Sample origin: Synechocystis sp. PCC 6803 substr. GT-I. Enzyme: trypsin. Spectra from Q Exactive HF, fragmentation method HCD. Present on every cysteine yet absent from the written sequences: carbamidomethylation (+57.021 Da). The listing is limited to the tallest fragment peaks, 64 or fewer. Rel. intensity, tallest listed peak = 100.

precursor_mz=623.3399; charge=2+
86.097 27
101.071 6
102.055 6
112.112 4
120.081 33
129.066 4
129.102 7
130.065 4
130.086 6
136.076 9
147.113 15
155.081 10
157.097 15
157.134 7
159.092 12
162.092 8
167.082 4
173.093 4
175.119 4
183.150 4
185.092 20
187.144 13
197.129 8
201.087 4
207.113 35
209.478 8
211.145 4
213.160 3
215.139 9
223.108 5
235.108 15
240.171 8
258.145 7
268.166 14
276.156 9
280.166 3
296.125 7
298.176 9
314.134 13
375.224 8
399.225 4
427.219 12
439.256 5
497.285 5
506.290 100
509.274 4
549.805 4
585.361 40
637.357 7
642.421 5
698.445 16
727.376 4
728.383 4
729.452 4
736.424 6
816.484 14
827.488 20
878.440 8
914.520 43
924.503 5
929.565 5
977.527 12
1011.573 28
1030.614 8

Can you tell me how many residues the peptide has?
Peptide length = 11 residues.

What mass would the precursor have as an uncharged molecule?
1244.665 Da; that is (m/z − 1.00728) times 2.

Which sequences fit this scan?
{"FSPSELPIVEK": "firm"}

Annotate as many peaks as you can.
y1 147.11
y2 276.16
y3 375.22
y5 585.36
y6 698.45
y7 827.49
y8 914.52
y9 1011.57
y9(2+) 506.29
y10(2+) 549.81
b2 235.11
y1-H2O 129.10
y1-NH3 130.09
y2-H2O 258.15
y9-H2O(2+) 497.29
a2 207.11
internal-SP-CO 157.10
internal-SP-H2O 167.08
internal-LP-CO 183.15
internal-SP 185.09
internal-LP 211.15
internal-IV 213.16
internal-PSE-H2O 296.13
internal-PSE 314.13
internal-PSEL 427.22
internal-PIVE 439.26
internal-PSELPI 637.36
imm. L/I 86.10
imm. E 102.06
imm. F 120.08

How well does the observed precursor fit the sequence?
Theoretical m/z 623.3399; mass error 0.0 ppm.

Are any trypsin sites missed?
Zero missed sites.

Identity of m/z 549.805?
m/z 549.805 represents y10(2+), namely the last 10 residues (SPSELPIVEK), charge 2+.

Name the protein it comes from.
Peptidyl-tRNA hydrolase (pth, Q59989), residues 153 to 163.